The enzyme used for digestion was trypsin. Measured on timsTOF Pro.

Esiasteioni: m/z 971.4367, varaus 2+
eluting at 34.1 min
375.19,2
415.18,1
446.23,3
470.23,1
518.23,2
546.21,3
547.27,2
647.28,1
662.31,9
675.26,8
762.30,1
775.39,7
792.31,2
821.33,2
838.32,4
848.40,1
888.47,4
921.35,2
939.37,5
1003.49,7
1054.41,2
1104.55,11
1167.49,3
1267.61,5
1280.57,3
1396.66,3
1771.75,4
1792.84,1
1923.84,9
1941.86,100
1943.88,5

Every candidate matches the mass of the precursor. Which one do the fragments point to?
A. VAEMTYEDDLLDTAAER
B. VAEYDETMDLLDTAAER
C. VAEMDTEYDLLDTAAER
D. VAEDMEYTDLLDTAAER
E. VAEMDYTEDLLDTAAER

Answer: D
b and y ions with a match: 12 for A, 12 for B, 15 for C, 19 for D and 14 for E.

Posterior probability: 0.99
Assignments: 375.19 -> y3+ | 415.18 -> b4+ | 446.23 -> y4+ | 546.21 -> b5+ | 547.27 -> y5+ | 662.31 -> y6+ | 675.26 -> b6+ | 775.39 -> y7+ | 838.32 -> b7+ | 888.47 -> y8+ | 921.35 -> b8-H2O+ | 939.37 -> b8+ | 1003.49 -> y9+ | 1054.41 -> b9+ | 1104.55 -> y10+ | 1167.49 -> b10+ | 1267.61 -> y11+ | 1280.57 -> b11+ | 1396.66 -> y12+ | 1771.75 -> y15+ | 1941.86 -> precursor+